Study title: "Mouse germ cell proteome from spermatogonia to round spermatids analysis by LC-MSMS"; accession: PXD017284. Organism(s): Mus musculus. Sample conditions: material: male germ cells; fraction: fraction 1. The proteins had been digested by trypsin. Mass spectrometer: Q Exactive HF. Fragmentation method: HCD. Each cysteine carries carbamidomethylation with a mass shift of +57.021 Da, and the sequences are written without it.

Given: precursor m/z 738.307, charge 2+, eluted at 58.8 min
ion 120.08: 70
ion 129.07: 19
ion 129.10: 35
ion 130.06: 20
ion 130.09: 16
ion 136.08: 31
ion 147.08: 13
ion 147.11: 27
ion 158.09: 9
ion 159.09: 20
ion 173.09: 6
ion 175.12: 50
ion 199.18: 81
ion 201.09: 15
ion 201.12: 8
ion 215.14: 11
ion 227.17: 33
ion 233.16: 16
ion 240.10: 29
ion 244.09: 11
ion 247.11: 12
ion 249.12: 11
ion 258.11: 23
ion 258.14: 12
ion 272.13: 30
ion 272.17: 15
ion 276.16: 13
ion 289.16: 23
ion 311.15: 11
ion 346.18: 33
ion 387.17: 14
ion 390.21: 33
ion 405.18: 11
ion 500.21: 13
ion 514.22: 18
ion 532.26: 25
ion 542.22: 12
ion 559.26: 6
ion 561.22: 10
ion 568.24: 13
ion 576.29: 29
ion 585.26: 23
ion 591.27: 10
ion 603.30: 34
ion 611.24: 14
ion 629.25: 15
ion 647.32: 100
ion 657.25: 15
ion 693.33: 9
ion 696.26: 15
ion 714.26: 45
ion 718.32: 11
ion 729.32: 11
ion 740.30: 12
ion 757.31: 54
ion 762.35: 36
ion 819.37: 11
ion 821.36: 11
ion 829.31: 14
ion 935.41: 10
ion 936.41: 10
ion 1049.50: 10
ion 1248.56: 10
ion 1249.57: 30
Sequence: EQFLDGDAWTNR + an aluminium ion in place of three protons (+23.958 Da) (site open) - highly likely
Fragment annotation: 120.08 [F immonium], 158.09 [y1-NH3], 159.09 [W immonium], 175.12 [y1], 240.10 [b2-H2O], 244.09 [GDA internal], 258.11 [b2], 272.13 [y2-NH3], 289.16 [y2], 387.17 [b3-H2O], 390.21 [y3], 405.18 [b3], 559.26 [y4-NH3], 576.29 [y4], 629.25 [a5], 647.32 [y5], 657.25 [b5], 696.26 [b6-H2O], 714.26 [b6], 762.35 [y6], 819.37 [y7], 829.31 [b7]